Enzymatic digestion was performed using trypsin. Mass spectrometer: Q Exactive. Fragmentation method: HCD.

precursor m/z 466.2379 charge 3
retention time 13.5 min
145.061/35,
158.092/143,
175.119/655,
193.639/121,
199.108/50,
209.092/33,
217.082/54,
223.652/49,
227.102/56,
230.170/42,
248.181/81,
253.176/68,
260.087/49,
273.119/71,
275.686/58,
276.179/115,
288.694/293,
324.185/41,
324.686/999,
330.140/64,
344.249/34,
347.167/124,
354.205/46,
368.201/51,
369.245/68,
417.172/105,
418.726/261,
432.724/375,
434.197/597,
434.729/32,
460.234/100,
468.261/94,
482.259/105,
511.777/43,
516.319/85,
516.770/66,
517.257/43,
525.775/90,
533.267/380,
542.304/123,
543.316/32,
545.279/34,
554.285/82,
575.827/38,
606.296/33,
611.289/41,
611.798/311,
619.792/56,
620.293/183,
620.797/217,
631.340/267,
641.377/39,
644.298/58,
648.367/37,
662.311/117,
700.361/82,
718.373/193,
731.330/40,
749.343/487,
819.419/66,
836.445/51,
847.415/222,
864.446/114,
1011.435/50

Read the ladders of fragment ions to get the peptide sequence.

The uncharged mass of the precursor at m/z 466.2379 (3+) is 1395.692 Da.

Start at 19.018 (water plus a proton) and follow the y series from the C-terminus:
y1 175.119: +156.101 = R
y3 347.167: +172.048 = tentatively D + G, order unknown
y4 434.197: +87.030 = S
y5 533.267: +99.070 = V
y6 662.311: +129.044 = E
y7 749.343: +87.032 = S
y9 1011.435: +262.092 = tentatively D + F, or M + M, order unknown
Subtract the last y ion from the whole peptide (MH+): 385.26 = R with the terminal +229.16

b-ion series, N-terminus onward, starting at 1.007 (a proton):
b? 648.367: +647.360 = a gap (residues unknown)
b? 864.446: +216.079 = tentatively D + T, or E + S, order unknown

So far the sequence reads (+229.16)-R[262.092 Da]SEVS[172.048 Da]R, with masses in place of the unread parts.

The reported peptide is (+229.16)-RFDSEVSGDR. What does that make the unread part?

Gap 262.092 -> FD (262.095)
Gap 172.048 -> GD (172.048)
The whole peptide comes to 1395.695 Da, against 1395.692 measured.

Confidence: 0.99
Peaks accounted for: 145.061: int. SG; 158.092: y1-NH3+; 175.119: y1+; 193.639: b1++; 209.092: y4-NH3++; 217.082: int. SE; 230.170: tag ion; 260.087: int. SGD; 273.119: y2-NH3+; 324.686: b3++; 330.140: y3-NH3+; 347.167: y3+; 368.201: b4++; 417.172: y4-NH3+; 432.724: b5++; 434.197: y4+; 460.234: p-H2O+++; 482.259: b6++; 516.770: b7-H2O++; 517.257: b7-NH3++; 525.775: b7++; 533.267: y5+; 545.279: b8-H2O++; 554.285: b8++; 611.798: b9++; 631.340: b3-NH3+; 644.298: y6-H2O+; 648.367: b3+; 662.311: y6+; 718.373: b4-NH3+; 731.330: y7-H2O+; 749.343: y7+; 836.445: a5+; 847.415: b5-NH3+; 864.446: b5+; 1011.435: y9+